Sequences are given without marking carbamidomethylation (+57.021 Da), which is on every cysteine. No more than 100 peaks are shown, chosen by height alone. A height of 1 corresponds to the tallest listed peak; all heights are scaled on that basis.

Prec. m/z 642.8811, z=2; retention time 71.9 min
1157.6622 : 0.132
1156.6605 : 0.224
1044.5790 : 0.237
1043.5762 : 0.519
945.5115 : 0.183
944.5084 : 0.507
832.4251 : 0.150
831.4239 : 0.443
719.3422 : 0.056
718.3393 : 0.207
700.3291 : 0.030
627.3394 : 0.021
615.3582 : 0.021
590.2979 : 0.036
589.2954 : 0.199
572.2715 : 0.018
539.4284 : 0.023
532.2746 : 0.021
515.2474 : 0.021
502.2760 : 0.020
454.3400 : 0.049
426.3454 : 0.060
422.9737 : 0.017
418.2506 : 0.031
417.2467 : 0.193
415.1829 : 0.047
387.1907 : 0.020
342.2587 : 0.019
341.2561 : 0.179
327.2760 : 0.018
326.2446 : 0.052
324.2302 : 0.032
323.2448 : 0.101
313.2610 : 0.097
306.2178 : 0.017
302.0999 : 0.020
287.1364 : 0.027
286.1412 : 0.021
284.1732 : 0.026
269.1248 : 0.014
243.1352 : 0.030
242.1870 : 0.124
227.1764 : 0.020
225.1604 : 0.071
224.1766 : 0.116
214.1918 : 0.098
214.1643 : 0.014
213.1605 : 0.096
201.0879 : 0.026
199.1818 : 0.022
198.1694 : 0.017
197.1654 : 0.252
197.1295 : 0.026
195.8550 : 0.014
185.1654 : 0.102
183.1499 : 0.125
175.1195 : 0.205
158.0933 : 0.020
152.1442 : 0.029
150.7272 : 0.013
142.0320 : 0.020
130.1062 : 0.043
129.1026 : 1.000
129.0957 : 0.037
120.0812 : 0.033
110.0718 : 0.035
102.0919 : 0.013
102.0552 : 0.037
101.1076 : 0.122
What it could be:
1. KLVIIEGDLER	99%
Molecular formula: C57H101N15O18
Precursor mass error: +2.1 ppm
Matched intensity: 73%
Bond coverage: 9 of 10
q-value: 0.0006
From protein: Tropomyosin alpha-3 chain (TPM3, P06753)
Protein positions: 169-179
Species: Homo sapiens
Precursor neutral mass: 1283.748 Da
Fragment matches: y1 at 175.12, y3 at 417.25, y4 at 532.27, y5 at 589.30, y6 at 718.34, y7 at 831.42, y8 at 944.51, y9 at 1043.58, y10 at 1156.66, b2 at 242.19, b3 at 341.26, b4 at 454.34, y1-NH3 at 158.09, y2-NH3 at 287.14, y4-NH3 at 515.25, y5-NH3 at 572.27, y6-H2O at 700.33, b2-H2O at 224.18, b2-NH3 at 225.16, b3-H2O at 323.24, b3-NH3 at 324.23, a1 at 101.11, a2 at 214.19, a3 at 313.26, a4 at 426.35, internal LV-CO at 185.17, internal II-CO at 199.18, internal LV at 213.16, internal II at 227.18, internal IE at 243.14, internal GDL at 286.14, internal EGD at 302.10, internal LVI at 326.24, internal IEGD at 415.18, imm(E) at 102.06, internal LV M+1 at 214.16, b3 M+1 at 342.26, y3 M+1 at 418.25, y5 M+1 at 590.30, y6 M+1 at 719.34, y7 M+1 at 832.43, y8 M+1 at 945.51, y9 M+1 at 1044.58, y10 M+1 at 1157.66

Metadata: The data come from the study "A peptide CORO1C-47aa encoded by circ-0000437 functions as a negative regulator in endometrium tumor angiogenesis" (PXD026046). Sample from Homo sapiens. Conditions of this sample: strain: Ishikawa; material: cells; treatment: anti-HA immunoprecipitation. The sample was digested using trypsin. Peptides were fragmented with HCD and the spectra were recorded on LTQ Orbitrap Elite.